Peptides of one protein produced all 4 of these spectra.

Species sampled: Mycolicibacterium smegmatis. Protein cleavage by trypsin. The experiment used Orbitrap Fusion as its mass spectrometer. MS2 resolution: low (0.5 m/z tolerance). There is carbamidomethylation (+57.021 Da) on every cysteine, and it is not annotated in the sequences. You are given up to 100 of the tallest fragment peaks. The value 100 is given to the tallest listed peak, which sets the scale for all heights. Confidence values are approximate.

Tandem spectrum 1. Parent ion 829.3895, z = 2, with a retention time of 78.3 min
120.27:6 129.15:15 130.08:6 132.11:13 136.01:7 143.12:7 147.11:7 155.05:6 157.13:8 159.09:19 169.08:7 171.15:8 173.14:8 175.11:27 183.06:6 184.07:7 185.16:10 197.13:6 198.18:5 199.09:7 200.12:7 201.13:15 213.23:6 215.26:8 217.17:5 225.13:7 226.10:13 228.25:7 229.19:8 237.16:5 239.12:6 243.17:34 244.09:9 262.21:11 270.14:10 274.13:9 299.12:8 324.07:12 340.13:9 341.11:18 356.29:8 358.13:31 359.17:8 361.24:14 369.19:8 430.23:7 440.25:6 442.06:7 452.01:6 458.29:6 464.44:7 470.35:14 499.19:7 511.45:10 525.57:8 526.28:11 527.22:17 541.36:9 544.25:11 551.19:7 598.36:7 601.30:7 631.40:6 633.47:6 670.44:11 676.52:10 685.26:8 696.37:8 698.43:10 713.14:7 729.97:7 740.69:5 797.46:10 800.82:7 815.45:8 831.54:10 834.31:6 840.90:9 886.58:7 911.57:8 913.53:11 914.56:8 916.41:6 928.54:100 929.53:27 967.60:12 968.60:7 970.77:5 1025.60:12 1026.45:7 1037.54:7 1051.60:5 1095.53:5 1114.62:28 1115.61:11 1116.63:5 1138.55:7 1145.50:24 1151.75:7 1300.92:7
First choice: NQDWWPNQIDVSR 99%
Ions assigned: y1-H2O+ = 157.13, immonium W = 159.09, y1+ = 175.11, a2+ = 215.26, b2-H2O+ = 225.13, b2-NH3+ = 226.10, b2+ = 243.17, y2+ = 262.21, b3-H2O+ = 340.13, b3-NH3+ = 341.11, b3+ = 358.13, b3+ isotope = 359.17, y3+ = 361.24, y4-H2O+ = 458.29, b4-H2O+ = 526.28, b4-NH3+ = 527.22, b4+ = 544.25, y7+ = 831.54, y8-NH3+ = 911.57, y8+ = 928.54, y8+ isotope = 929.53, y9+ = 1114.62, y9+ isotope = 1115.61

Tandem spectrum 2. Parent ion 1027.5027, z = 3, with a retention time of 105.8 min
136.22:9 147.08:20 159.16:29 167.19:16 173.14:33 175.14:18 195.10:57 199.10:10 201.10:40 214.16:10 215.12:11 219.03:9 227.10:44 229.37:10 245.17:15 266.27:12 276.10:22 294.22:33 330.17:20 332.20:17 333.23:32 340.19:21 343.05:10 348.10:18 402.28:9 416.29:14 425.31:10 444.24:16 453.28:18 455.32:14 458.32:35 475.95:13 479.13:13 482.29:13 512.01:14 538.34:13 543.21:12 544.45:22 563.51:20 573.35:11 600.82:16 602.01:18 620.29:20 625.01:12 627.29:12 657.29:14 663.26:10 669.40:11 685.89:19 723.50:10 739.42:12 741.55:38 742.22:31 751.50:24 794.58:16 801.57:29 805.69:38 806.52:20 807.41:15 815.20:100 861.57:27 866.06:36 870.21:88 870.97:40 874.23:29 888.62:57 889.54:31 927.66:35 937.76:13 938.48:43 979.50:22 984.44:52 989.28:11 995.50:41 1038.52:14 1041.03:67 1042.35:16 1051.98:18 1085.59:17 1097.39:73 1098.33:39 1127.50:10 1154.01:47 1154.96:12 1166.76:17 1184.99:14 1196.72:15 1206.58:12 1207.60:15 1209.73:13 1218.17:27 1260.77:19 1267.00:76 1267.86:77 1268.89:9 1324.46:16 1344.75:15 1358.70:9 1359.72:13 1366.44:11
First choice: HGVFTDRPGALTNDFFVNLLDMGTEWK 99%
Ions assigned: y1+ = 147.08, immonium W = 159.16, a2+ or y2++ = 167.19, b2+ = 195.10, a3+ = 266.27, b3-H2O+ = 276.10, b3+ = 294.22, y2+ = 333.23, y3-H2O+ = 444.24, y5+ = 620.29, b6+ = 657.29, b14++ = 741.55, y6+ = 751.50, b15++ = 815.20, b16++ = 888.62, y8+ = 979.50, b10+ = 1038.52, y10+ = 1206.58

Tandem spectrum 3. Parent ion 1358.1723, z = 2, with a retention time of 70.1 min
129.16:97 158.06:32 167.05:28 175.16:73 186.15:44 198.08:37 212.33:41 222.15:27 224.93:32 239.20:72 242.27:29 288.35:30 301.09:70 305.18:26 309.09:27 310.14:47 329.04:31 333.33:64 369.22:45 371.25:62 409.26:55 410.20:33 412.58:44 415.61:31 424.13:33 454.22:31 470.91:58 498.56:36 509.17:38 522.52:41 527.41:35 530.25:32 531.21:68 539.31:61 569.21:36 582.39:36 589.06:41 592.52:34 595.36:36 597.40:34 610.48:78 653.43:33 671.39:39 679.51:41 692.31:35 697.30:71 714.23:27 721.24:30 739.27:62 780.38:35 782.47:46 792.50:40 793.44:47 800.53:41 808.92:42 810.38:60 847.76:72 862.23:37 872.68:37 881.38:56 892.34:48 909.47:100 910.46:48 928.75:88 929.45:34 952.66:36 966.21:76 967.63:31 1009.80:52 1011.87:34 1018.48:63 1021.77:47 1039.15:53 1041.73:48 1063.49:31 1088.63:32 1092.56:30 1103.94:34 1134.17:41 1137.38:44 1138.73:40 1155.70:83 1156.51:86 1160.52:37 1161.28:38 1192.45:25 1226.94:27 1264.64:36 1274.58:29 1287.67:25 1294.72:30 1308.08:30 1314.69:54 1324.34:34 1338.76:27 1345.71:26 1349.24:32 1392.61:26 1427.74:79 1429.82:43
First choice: THGAGDASLVGPEPEAAPIEQQGLGWK 98%
Ions assigned: y1-H2O+ = 129.16, b2-NH3+ = 222.15, b2+ = 239.20, y2+ = 333.33, b5+ = 424.13, b6+ = 539.31, b7+ = 610.48, b8+ = 697.30, y13++ = 714.23, b9+ = 810.38, b10+ = 909.47, b10+ isotope = 910.46, b12+ = 1063.49, y10+ = 1155.70, b13+ or b25++ = 1192.45, y11+ = 1226.94, precursor-H2O++ = 1349.24

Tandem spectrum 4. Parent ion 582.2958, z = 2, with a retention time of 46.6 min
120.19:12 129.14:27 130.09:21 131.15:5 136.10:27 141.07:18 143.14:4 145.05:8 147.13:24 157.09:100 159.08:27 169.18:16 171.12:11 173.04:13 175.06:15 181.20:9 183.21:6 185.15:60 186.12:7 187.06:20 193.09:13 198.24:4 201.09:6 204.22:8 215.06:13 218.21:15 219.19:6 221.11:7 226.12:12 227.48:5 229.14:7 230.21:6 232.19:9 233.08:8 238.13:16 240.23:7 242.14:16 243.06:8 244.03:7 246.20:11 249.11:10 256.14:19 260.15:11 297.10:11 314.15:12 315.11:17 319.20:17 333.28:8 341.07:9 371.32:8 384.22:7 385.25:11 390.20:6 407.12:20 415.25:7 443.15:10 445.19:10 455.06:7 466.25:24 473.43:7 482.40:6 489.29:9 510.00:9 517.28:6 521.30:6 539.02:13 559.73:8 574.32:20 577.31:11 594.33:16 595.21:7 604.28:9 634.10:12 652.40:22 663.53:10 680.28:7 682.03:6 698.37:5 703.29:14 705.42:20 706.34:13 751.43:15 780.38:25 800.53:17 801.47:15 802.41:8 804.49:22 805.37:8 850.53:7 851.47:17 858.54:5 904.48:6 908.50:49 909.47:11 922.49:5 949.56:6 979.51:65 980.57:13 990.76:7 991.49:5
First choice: SPAGAWQFTAK 99%
Ions assigned: immonium F = 120.19, y1-H2O+ = 129.14, y1+ = 147.13, a2+ = 157.09, immonium W = 159.08, b2+ = 185.15, y2-NH3+ = 201.09, y2+ = 218.21, b3-H2O+ = 238.13, b3+ = 256.14, y3+ = 319.20, b5+ = 384.22, y4+ = 466.25, y10++ = 539.02, y5-NH3+ = 577.31, y5+ = 594.33, y5+ isotope = 595.21, b7-H2O+ = 680.28, b7+ = 698.37, y6+ = 780.38, y7+ = 851.47, y8+ = 908.50, y8+ isotope = 909.47, y9+ = 979.51, y9+ isotope = 980.57

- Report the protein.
  Catalase-peroxidase 2 (katG2, A0QXX7).

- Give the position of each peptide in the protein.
  NQDWWPNQIDVSR (41-53), THGAGDASLVGPEPEAAPIEQQGLGWK (284-310), SPAGAWQFTAK (355-365), HGVFTDRPGALTNDFFVNLLDMGTEWK (650-676).

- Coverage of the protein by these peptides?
  Sequence coverage: 78/748 residues, 10%.